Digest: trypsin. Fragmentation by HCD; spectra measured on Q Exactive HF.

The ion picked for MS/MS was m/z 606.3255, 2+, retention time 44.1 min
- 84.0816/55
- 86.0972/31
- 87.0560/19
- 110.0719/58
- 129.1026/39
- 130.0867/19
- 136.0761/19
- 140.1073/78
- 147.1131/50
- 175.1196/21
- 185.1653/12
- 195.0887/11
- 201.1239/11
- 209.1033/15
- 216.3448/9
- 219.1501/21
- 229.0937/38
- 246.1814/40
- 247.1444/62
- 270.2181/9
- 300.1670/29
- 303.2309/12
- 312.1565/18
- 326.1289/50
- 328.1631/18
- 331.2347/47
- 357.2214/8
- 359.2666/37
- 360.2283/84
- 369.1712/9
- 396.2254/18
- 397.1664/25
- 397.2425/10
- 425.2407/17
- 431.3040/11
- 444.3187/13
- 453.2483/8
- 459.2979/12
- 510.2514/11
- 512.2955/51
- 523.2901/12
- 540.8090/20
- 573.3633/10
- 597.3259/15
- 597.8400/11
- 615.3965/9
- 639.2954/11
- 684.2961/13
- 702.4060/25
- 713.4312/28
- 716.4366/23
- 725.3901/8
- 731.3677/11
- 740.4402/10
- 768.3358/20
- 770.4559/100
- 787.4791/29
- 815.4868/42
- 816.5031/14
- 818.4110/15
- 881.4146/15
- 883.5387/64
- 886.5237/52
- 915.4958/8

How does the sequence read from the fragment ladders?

In neutral form, the 2+ precursor at m/z 606.3255 has a mass of 1210.636 Da.

y series (read from the C-terminus; start 19.018, water plus a proton):
y1 147.1131: +128.0953 = K
y 331.2347: +184.1216 = a gap, perhaps A + L/I
y 444.3187: +113.0840 = L/I
y 573.3633: +129.0446 = E
y 702.4060: +129.0427 = E
y 815.4868: +113.0808 = L/I
y 886.5237: +71.0369 = A
What is left from the last y ion to MH+: 325.12 = a gap, left open

b ladder, read from the N-terminal end, beginning with a proton (1.007):
b 326.1289: +325.1216 = a gap, left open
b 397.1664: +71.0375 = A
b 510.2514: +113.0850 = L/I
b 639.2954: +129.0440 = E
b 768.3358: +129.0404 = E
b 881.4146: +113.0788 = L/I
Between the last b ion and the whole peptide (MH+ - H2O): 312.22 = perhaps R + R

So far the sequence reads [gap 325.1216]ALEEL[gap 184.1216]K, with masses in place of the unread parts. L = Leu or Ile.

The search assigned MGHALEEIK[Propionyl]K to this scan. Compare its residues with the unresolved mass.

- MGH: calculated 325.121, observed 325.1216
- K[Propionyl]: calculated 184.121, observed 184.1216
The whole peptide comes to 1210.638 Da, against 1210.636 measured.

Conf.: 90%
Fragment ions: 84.0816 [immonium K-17] | 86.0972 [immonium L/I] | 110.0719 [immonium H] | 129.1026 [y1-18] | 130.0867 [y1-17] | 147.1131 [y1] | 326.1289 [b3] | 331.2347 [y2] | 369.1712 [a4] | 397.1664 [b4] | 444.3187 [y3] | 510.2514 [b5] | 512.2955 [y8^2] | 540.8090 [y9^2] | 573.3633 [y4] | 597.3259 [parent-18^2] | 639.2954 [b6] | 702.4060 [y5] | 768.3358 [b7] | 815.4868 [y6] | 881.4146 [b8] | 886.5237 [y7]